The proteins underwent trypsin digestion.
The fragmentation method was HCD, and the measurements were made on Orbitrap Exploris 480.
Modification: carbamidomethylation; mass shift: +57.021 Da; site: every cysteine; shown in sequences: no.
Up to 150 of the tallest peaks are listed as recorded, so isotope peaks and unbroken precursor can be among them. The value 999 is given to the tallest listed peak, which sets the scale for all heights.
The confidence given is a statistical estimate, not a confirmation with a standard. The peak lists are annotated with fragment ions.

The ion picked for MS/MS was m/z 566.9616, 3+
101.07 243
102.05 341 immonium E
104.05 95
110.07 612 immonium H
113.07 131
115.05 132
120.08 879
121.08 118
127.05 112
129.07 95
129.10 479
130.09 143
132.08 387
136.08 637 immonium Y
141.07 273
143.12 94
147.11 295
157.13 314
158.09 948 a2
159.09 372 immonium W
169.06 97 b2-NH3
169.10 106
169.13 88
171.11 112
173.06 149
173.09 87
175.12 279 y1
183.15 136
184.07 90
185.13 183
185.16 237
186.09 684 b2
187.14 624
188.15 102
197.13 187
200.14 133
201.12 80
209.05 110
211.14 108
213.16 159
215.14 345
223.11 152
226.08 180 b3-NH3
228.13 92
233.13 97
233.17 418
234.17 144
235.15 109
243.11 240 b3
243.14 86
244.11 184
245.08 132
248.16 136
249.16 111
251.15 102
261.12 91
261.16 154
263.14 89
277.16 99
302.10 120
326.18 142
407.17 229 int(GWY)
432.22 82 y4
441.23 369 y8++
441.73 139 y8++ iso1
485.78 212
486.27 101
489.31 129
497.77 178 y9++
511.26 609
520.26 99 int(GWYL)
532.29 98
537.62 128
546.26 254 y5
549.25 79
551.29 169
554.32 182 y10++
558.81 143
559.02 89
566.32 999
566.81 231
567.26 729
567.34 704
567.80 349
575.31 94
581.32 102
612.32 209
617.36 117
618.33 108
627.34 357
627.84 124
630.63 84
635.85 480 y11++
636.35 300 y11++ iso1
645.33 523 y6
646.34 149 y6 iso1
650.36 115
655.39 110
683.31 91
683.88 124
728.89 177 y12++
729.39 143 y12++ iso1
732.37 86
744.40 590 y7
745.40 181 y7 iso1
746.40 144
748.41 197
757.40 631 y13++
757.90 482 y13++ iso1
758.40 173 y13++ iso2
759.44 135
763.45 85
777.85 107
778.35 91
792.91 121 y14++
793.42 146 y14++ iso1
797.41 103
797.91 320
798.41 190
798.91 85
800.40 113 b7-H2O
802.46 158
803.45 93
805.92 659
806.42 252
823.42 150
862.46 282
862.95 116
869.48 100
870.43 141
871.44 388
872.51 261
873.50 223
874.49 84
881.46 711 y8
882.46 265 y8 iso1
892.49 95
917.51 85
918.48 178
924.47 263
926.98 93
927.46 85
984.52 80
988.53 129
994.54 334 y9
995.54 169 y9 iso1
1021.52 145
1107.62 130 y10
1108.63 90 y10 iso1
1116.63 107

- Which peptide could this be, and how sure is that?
  NAGWYLLHVVNGAER [firm]
Likely interfering peptide: NQGDEIDELHKELEQLQTK [z=4] - 147.11 (y1), 248.16 (y2), 617.36 (y5), 746.40 (y6), 988.53 (y8), 1116.63 (y9)